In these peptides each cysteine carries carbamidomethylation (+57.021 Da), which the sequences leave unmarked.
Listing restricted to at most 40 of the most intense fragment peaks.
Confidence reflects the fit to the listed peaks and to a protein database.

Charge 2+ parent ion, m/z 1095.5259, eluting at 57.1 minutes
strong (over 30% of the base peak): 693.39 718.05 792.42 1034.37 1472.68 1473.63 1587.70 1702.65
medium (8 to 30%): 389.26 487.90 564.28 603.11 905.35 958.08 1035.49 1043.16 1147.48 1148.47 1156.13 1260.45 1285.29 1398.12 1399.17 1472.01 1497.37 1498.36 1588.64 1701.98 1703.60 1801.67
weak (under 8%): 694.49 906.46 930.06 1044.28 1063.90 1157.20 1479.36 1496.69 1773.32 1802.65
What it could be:
* CDLVDDPDLLELVEM[+15.9949]EIR, 0.50
* CDLVDDPDLIELVEM[+15.9949]EIR, 0.50
Neutral mass: 2189.037 Da
Explained peaks, assuming the first: 389.26 [b3] | 487.90 [b4] | 564.28 [y4] | 603.11 [b5] | 693.39 [y5] | 694.49 [y5 M+1] | 718.05 [b6] | 792.42 [y6] | 905.35 [y7] | 906.46 [y7 M+1] | 930.06 [b8] | 958.08 [y16^2] | 1034.37 [y8] | 1035.49 [y8 M+1] | 1043.16 [b9] | 1044.28 [b9 M+1] | 1147.48 [y9] | 1148.47 [y9 M+1] | 1156.13 [b10] | 1157.20 [b10 M+1] | 1260.45 [y10] | 1285.29 [b11] | 1472.68 [y12] | 1473.63 [y12 M+1] | 1479.36 [b13-H2O] | 1497.37 [b13] | 1498.36 [b13 M+1] | 1587.70 [y13] | 1588.64 [y13 M+1] | 1702.65 [y14] | 1703.60 [y14 M+1] | 1801.67 [y15] | 1802.65 [y15 M+1]

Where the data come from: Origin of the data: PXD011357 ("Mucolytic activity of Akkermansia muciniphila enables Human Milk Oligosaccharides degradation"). Material from Akkermansia muciniphila ATCC BAA-835 was analysed. Sample details: strain: Muc T (ATCC BAA-835); material: cells; genotype: wild type; medium: basal medium with 0.5% purified mucin; time: 15 h. Digestion of the proteins employed trypsin. Measured on LTQ Orbitrap (CID). Fragments were measured at unit resolution, so match them within 0.5 m/z.